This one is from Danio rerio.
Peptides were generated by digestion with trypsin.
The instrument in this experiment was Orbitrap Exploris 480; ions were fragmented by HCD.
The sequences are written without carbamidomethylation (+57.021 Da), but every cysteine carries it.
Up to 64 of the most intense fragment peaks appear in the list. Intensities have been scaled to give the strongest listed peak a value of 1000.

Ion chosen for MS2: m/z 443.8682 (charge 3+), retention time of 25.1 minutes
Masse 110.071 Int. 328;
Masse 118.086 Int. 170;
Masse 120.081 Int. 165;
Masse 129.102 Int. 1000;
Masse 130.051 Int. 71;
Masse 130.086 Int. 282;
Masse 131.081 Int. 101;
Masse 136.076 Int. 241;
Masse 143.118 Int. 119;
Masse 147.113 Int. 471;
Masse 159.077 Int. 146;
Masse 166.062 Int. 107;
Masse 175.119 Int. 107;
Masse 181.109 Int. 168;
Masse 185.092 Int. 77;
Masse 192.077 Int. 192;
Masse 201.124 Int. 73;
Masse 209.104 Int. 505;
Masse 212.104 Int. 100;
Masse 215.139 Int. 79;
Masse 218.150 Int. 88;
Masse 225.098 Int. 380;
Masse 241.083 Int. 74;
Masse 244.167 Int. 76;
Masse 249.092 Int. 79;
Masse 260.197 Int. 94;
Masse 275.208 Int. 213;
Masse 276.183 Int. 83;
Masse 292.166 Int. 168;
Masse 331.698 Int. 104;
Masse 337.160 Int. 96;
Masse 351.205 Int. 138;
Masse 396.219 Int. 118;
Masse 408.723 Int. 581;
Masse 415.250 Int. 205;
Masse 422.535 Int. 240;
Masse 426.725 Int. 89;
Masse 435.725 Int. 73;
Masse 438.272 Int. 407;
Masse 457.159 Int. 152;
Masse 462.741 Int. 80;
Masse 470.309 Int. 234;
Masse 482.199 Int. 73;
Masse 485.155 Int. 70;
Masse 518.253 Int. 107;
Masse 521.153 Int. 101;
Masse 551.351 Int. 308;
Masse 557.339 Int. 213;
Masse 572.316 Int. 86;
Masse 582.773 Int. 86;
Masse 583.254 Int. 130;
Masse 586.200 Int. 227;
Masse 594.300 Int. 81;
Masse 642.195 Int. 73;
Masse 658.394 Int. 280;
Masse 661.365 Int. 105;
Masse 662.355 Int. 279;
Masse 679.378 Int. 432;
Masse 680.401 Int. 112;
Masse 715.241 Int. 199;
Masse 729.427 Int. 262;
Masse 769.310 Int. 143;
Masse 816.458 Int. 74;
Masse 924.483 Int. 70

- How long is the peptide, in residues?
  Peptide length = 10 residues.

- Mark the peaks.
  y1 +K 147.113, y2 +K 275.208, y3 +Y 438.272, y4 +L 551.351, y4(2+) 276.183, y5 +E 680.401, y7 +DE 924.483, y7(2+) 462.741, b4 521.153, y1-H2O 129.102, y1-NH3 130.086, y5-H2O(2+) 331.698, y6-H2O(2+) 396.219, y8-H2O(2+) 518.253, y9-H2O(2+) 582.773, b4-CH4SO 457.159, b5-CH4SO 586.200, b6-CH4SO 715.241, a2 249.092, p-CH4SO(3+) 422.535, Y immonium 136.076

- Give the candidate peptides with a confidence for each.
  M[Oxidation]EEDEELYKK (near certain, 99%)

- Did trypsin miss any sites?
  1, C-terminal to K9.

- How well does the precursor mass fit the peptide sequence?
  The error is +1.6 ppm, given a calculated m/z of 443.8675.